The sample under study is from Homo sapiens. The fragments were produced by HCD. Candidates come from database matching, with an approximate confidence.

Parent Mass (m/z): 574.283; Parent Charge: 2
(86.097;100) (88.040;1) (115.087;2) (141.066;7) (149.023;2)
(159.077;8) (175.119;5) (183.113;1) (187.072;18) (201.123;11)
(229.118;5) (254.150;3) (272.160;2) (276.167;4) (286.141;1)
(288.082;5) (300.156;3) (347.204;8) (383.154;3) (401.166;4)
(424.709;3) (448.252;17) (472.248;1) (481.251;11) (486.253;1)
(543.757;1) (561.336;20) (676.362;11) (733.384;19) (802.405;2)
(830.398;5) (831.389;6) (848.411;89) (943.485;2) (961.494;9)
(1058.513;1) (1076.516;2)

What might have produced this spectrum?
ADLN(+0.98)GDLTATR
Confidence: 99%

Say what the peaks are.
y1 (175.119), y2 (276.167), y3 (347.204), y4 (448.252), y5 (561.336), y6 (676.362), y7 (733.384), y8 (848.411), y8++ (424.709), y9 (961.494), y9++ (481.251), y10 (1076.516), b2 (187.072), b3 (300.156), y8-H2O (830.398), y8-NH3 (831.389), y9-H2O (943.485), y9-H2O++ (472.248), y10-H2O (1058.513), a2 (159.077), a3 (272.160), internal-DL-CO (201.123), internal-DL (229.118), internal-LN(+0.98)G (286.141), internal-N(+0.98)GD (288.082), internal-DLN(+0.98)G (401.166), immonium L/I (86.097), immonium D (88.040)